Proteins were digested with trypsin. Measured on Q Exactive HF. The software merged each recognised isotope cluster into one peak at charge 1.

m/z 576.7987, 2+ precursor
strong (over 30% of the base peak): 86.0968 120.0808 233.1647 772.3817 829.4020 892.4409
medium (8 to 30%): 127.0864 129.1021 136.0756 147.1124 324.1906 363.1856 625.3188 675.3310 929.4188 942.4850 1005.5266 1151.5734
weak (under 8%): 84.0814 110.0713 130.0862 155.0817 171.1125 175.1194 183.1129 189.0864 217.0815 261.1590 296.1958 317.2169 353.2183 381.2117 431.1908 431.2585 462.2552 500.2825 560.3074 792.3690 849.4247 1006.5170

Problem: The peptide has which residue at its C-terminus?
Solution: Residue: lysine (K).

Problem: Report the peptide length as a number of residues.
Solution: It has 11 residues.

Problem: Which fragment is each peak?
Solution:
* 86.0968 = imm. L/I
* 829.4020 = y8
* 772.3817 = y7
* 129.1021 = y1-H2O
* 147.1124 = y1
* 675.3310 = y6
* 942.4850 = y9
* 324.1906 = b3
* 127.0864 = int. GP-CO
* 560.3074 = y5
* 183.1129 = a2
* 155.0817 = int. GP
* 84.0814 = imm. K-NH3
* 431.2585 = y4
* 130.0862 = y1-NH3
* 296.1958 = a3
* 381.2117 = b4
* 171.1125 = int. IG
* 353.2183 = a4
* 317.2169 = y3

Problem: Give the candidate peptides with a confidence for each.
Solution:
#1 [Gln->pyro-Glu]-QVIGPDENGLK (0.99)

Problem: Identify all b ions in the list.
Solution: b3 and b4.

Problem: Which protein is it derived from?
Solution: Eukaryotic translation initiation factor 3 subunit G (AT9943_LOCUS10712, A0A7G2EKT1), residues 276 to 286; it is shared, with other genes numbering 4.

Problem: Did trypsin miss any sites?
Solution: None.

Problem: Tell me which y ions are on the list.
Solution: y1, y3, y4, y5, y6, y7, y8 and y9.